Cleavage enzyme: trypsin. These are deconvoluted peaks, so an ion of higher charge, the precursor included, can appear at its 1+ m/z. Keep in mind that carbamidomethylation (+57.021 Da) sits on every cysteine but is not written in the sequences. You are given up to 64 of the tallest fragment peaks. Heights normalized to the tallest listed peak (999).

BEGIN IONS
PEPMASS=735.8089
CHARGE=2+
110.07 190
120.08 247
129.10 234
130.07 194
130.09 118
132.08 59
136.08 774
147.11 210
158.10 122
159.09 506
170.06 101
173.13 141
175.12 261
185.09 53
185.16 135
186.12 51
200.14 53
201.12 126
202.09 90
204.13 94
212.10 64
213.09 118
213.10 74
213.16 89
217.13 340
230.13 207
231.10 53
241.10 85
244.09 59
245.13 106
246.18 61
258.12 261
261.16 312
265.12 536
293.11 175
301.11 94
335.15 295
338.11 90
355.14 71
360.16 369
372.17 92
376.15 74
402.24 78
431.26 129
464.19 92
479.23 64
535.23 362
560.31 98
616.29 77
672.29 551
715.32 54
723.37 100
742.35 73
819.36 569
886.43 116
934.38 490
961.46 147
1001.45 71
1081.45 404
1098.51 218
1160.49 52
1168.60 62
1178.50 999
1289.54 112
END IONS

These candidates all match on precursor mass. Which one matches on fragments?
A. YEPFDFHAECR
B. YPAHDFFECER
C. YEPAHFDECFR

(A)
Matches among the b and y ions: 10 for A, 2 for B and 4 for C.

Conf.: high
Matched peaks:
Imm-H: 110.07
Imm-F: 120.08
Imm-Y: 136.08
y1: 175.12
int PF-CO: 217.13
int PF: 245.13
a2: 265.12
b2: 293.11
y2: 335.15
int PFD: 360.16
y3: 464.19
y4: 535.23
y5: 672.29
int PFDFHA: 715.32
y6: 819.36
y7: 934.38
y8: 1081.45
y9-H2O: 1160.49
y9: 1178.50
y10-H2O: 1289.54